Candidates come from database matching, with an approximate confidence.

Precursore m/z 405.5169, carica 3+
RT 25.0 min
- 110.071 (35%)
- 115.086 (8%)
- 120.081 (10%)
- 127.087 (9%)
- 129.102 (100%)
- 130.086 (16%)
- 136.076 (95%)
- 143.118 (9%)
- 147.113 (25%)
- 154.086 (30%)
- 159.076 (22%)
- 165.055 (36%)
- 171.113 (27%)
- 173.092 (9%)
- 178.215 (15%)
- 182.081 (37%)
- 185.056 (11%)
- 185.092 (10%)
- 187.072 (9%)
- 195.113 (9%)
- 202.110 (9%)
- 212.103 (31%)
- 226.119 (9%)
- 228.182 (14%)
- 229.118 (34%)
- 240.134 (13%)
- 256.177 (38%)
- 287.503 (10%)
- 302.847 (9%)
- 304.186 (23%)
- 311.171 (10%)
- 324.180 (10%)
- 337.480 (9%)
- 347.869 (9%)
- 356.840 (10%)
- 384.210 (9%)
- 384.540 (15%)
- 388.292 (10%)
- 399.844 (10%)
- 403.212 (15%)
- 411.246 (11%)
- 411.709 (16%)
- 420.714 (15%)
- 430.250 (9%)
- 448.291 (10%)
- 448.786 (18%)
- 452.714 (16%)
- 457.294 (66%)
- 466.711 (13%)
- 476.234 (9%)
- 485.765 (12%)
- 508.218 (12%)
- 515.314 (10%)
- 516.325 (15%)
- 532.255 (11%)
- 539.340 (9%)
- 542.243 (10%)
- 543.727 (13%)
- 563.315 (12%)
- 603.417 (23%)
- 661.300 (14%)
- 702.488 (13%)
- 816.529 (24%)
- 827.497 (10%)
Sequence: RVM(+15.99)EEKDEY (0.99)
Modified residues: oxidation on M3
Elemental formula: C50H79N13O20S
Error: +0.3 ppm
Backbone bonds with an ion: 6 of 8
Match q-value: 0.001
Species: Homo sapiens
Neutral mass: 1213.529 Da
Order not fixed by the main ion series: R1-V2, K6-D7
Matched peaks: immonium Y 136.076; b2 256.177; y1 182.081; b7^2+ 452.714; b3 403.212; a2 228.182; b5 661.300; b4 532.255; b2-17^2+ 120.081; parent-17^3+ 399.844; b3^2+ 202.110

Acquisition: The sample derives from Homo sapiens. Sample conditions: extract: HLA-I bound peptides (immunoprecipitation). The experiment did not involve protease digestion of the sample. The peptide ions were fragmented by HCD; the mass spectrometer was Orbitrap Fusion Lumos.